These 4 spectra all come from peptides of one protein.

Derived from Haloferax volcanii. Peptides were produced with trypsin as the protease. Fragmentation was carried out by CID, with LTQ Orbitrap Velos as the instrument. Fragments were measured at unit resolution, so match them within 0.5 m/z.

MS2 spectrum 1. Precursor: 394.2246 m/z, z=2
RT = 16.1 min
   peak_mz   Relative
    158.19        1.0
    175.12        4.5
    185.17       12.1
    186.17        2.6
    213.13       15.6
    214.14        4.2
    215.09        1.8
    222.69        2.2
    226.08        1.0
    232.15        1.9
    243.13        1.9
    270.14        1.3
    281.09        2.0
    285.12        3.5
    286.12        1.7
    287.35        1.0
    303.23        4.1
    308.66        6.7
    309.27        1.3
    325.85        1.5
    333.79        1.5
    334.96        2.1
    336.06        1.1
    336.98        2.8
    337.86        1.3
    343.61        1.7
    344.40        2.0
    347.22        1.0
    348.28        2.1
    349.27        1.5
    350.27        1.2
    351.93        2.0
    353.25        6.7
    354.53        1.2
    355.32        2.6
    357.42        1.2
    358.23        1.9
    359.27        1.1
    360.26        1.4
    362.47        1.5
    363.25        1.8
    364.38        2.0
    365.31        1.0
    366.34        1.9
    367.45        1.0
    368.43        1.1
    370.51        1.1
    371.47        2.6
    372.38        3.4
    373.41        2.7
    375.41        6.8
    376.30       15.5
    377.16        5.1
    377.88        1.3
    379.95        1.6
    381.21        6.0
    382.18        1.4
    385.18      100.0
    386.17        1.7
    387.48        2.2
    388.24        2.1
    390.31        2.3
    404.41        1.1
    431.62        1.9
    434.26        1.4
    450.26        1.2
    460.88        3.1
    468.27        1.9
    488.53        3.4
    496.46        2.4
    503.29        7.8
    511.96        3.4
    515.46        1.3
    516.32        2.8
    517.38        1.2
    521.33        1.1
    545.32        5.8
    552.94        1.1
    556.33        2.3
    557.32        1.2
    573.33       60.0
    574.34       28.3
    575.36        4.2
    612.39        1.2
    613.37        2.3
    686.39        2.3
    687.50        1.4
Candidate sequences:
1) QGVISAGR, probability 99%
Fragment annotation: parent-H2O++ 385.18, y5 503.29, b4-NH3 381.21, y1 175.12, y3 303.23, y4 390.31, b6 556.33, b7 613.37, b4-NH3 isotope 382.18

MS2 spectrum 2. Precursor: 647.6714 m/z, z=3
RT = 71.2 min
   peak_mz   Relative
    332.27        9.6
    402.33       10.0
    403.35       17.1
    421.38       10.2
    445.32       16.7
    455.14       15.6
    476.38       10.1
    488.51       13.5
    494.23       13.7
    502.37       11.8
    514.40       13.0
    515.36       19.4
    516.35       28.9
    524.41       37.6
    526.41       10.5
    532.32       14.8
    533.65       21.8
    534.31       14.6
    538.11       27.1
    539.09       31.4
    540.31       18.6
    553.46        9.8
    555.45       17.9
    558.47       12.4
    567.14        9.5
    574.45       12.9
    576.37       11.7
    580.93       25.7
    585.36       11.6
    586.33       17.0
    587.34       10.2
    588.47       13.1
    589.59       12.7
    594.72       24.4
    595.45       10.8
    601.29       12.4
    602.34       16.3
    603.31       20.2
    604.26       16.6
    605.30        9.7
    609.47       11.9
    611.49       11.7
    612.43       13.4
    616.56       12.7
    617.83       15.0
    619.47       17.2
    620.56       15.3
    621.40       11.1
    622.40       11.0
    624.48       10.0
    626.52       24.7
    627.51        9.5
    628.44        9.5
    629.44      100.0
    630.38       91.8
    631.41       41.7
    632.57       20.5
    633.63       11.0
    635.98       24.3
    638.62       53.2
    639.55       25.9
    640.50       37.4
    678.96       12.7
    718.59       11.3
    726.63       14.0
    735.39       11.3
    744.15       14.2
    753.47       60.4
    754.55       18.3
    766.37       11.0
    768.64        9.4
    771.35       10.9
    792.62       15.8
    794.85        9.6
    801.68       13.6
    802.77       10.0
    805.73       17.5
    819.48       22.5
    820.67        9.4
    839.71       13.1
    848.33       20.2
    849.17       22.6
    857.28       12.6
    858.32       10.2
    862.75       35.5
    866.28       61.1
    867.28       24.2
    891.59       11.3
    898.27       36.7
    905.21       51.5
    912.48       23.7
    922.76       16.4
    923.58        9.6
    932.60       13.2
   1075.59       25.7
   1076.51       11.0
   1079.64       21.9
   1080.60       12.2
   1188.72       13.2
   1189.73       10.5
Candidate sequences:
1) PIEDRDDAYLITHALAK, probability 99%
Fragment annotation: y15++ 866.28, y7 753.47, y6 640.50, b16++ 898.27, b15++ 862.75, y5 539.09, b9 1075.59, b8 912.48, y9++ 515.36, y7 isotope 754.55, y16++ 922.76, b4 455.14, y13++ 744.15, y14++ 801.68, b10 1188.72, b5 611.49, b9 isotope 1076.51, b10 isotope 1189.73, b7++ 421.38, y4 402.33

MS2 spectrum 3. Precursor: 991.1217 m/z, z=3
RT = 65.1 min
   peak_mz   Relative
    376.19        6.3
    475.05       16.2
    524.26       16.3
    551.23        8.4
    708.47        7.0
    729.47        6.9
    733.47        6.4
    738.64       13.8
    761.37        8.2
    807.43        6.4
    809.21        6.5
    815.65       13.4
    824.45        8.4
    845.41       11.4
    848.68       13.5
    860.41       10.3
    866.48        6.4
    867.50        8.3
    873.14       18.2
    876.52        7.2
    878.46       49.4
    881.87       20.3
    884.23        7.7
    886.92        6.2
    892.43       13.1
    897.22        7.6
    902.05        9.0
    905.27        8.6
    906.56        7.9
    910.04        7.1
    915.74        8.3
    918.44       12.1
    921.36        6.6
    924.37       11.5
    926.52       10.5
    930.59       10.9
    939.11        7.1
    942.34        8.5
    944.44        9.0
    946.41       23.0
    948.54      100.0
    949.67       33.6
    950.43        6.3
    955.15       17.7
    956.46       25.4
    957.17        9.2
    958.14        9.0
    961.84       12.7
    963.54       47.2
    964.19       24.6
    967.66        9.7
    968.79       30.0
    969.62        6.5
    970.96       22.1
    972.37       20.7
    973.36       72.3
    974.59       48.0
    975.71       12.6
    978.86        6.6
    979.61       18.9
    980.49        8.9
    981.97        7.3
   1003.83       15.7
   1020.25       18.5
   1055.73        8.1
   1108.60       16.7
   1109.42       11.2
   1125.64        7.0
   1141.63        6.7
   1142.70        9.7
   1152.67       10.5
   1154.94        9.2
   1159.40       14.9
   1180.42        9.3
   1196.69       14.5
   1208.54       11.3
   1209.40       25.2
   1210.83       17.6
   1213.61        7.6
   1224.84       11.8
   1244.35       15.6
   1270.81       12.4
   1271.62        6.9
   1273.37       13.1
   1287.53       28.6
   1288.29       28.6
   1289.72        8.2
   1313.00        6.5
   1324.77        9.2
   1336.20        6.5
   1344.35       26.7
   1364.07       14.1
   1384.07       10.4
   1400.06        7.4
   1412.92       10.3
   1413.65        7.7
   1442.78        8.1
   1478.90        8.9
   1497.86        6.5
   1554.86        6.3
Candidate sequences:
1) QGVISAGRDEEAGM[Oxidation]DDDGGFPITIDYVK, probability 99%
Fragment annotation: y8 948.54, y8 isotope 949.67, y24++ 1287.53, y25++ 1344.35, b17++ 881.87, b22-H2O++ 1108.60, y4 524.26, y23++ 1244.35, b26++ 1364.07, b24++ 1224.84, y22++ 1208.54, y10 1152.67, b11 1142.70, y21++ 1180.42, y12 1324.77, b16++ 824.45, b9-NH3 867.50, y17++ 915.74, y17-H2O++ 906.56, b12 1213.61, b19++ 939.11, b11-NH3 1125.64, b9-H2O 866.48, y14 1554.86

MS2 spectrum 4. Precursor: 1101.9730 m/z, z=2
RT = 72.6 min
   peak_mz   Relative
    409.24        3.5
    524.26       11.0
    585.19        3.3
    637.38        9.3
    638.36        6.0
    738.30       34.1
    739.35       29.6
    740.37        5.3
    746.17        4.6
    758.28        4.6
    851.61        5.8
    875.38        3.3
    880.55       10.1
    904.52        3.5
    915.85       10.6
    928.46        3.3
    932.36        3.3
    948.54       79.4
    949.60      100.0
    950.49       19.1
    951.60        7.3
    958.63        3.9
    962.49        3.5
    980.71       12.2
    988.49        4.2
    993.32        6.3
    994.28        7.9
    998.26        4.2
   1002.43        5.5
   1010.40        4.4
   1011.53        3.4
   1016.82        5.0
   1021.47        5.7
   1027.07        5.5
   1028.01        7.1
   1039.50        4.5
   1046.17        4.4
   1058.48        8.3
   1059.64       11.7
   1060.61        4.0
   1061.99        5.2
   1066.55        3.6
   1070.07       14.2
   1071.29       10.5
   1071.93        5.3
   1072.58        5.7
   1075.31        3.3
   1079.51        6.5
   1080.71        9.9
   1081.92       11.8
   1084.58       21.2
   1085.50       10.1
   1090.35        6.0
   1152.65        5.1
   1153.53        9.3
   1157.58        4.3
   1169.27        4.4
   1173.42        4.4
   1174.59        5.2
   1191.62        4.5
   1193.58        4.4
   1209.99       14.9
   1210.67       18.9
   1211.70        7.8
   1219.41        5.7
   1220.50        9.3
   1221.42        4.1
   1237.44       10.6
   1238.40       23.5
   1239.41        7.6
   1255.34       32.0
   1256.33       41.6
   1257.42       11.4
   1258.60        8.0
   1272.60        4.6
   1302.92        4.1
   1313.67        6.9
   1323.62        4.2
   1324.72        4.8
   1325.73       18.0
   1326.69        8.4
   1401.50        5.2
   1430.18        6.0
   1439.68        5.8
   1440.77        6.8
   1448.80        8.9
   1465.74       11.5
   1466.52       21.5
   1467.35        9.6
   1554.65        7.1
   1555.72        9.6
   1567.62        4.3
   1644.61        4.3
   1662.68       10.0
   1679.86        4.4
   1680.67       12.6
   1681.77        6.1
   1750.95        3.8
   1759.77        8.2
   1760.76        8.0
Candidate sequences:
1) DEEAGM[Oxidation]DDDGGFPITIDYVK, probability 99%
Fragment annotation: y8 948.54, y6 738.30, b12 1255.34, b14 1465.74, y4 524.26, b12-H2O 1237.44, y17++ 915.85, y5 637.38, b9 994.28, y14 1554.65, b11-H2O 1090.35, y13 1439.68, y10 1152.65, y12 1324.72, b7-H2O 746.17, y11-H2O 1191.62, b16 1679.86, y3 409.24

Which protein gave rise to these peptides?
Uracil phosphoribosyltransferase (upp, A0A558GEF9).

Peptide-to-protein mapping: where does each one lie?
PIEDRDDAYLITHALAK (2-18), QGVISAGR (104-111), QGVISAGRDEEAGMDDDGGFPITIDYVK (104-131), DEEAGMDDDGGFPITIDYVK (112-131).

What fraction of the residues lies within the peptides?
Coverage: 45 of 226 residues, 20%.